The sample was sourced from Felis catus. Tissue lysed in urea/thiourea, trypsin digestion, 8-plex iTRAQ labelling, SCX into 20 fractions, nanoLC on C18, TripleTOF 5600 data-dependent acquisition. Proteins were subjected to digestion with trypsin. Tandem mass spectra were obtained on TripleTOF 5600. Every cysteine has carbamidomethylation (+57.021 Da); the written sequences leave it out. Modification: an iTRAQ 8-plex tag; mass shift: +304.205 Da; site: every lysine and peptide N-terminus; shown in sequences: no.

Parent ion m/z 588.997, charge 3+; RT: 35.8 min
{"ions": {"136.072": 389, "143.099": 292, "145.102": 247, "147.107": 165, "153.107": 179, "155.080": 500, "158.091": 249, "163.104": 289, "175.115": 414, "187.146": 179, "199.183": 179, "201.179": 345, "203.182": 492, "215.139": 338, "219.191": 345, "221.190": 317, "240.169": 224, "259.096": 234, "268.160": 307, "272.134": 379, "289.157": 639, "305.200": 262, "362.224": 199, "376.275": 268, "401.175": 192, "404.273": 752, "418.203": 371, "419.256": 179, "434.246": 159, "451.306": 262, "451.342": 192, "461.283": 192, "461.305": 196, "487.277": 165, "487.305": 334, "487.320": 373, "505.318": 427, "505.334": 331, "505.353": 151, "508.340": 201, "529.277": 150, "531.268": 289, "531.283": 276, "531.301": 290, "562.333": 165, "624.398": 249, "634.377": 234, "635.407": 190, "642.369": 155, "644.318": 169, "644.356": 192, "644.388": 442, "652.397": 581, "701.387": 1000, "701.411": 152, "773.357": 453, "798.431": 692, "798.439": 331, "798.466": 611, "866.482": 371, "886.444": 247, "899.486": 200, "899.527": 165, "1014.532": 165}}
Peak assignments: y6 (701.39) | b1 (404.27) | y2 (289.16) | b3 (652.40) | y1 (175.12) | y2-NH3 (272.13) | b2-H2O (487.32) | y3 (418.20) | b5 (866.48) | b2 (505.33) | y7 (798.44) | y4 (531.28) | y1-NH3 (158.09) | a3 (624.40) | b3-H2O (634.38) | y8 (899.49) | y3-NH3 (401.18) | y5 (644.36) | y9 (1014.53)
Call: VTFVDTPGIIENR
Confidence: 99%
Chemical formula: C72[13C]7H129N20[15N]O24
Calculated mass: 1763.9725 Da
Share of listed intensity explained: 37%
Bond coverage: 12 of 12
Protein match: Dynamin-type G domain-containing protein (SRL, A0ABI7WE53)
Organism: Felis catus